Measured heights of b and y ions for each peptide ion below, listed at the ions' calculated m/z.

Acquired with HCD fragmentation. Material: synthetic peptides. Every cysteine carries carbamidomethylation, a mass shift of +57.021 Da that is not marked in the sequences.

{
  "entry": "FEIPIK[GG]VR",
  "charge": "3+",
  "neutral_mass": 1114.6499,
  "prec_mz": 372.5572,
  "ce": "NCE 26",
  "mzs": [175.119, 258.666, 274.187, 277.118, 315.208, 363.735, 390.202, 420.277, 487.255, 516.325, 629.409, 726.462],
  "intensities": [18, 1, 69, 97, 2, 98, 25, 5, 18, 100, 29, 31],
  "ann": ["y1", "y3++", "y2", "b2", "y4++", "y5++", "b3", "y6++", "b4", "y3", "y4", "y5"]
}

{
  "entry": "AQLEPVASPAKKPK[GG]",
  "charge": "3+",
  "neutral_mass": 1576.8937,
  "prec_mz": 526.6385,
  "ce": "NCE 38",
  "mzs": [200.103, 261.156, 313.187, 358.208, 391.748, 435.264, 470.782, 486.303, 520.317, 568.843, 614.398, 633.364, 638.351, 685.436, 689.906, 782.488, 869.520, 940.557, 1039.626, 1136.679],
  "intensities": [74, 8, 11, 100, 32, 15, 16, 31, 7, 60, 12, 3, 1, 11, 3, 67, 27, 35, 8, 11],
  "ann": ["b2", "y1", "b3", "y2", "y6++", "y7++", "y8++", "y3", "y9++", "y10++", "y4", "y11++", "b6", "y5", "y12++", "y6", "y7", "y8", "y9", "y10"]
}

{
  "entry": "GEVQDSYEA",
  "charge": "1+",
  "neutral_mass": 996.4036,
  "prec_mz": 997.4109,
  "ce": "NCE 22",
  "mzs": [286.140, 414.198, 529.225, 584.220, 616.257, 712.278, 779.321, 811.347, 908.363],
  "intensities": [16, 17, 27, 12, 37, 26, 91, 20, 100],
  "ann": ["b3", "b4", "b5", "y5", "b6", "y6", "b7", "y7", "b8"]
}

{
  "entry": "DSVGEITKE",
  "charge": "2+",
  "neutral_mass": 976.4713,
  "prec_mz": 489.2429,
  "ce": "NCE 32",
  "mzs": [148.060, 203.066, 276.155, 302.135, 359.156, 377.203, 388.213, 488.199, 490.287, 619.330, 676.351, 702.330, 775.420],
  "intensities": [10, 32, 32, 3, 4, 32, 7, 5, 19, 10, 100, 1, 25],
  "ann": ["y1", "b2", "y2", "b3", "b4", "y3", "y7++", "b5", "y4", "y5", "y6", "b7", "y7"]
}

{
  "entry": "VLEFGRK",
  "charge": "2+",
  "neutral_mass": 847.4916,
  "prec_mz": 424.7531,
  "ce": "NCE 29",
  "mzs": [147.113, 213.160, 254.156, 303.214, 318.677, 342.202, 360.235, 375.219, 507.304, 636.346, 749.430],
  "intensities": [3, 27, 2, 2, 5, 3, 7, 31, 38, 100, 27],
  "ann": ["y1", "b2", "y4++", "y2", "y5++", "b3", "y3", "y6++", "y4", "y5", "y6"]
}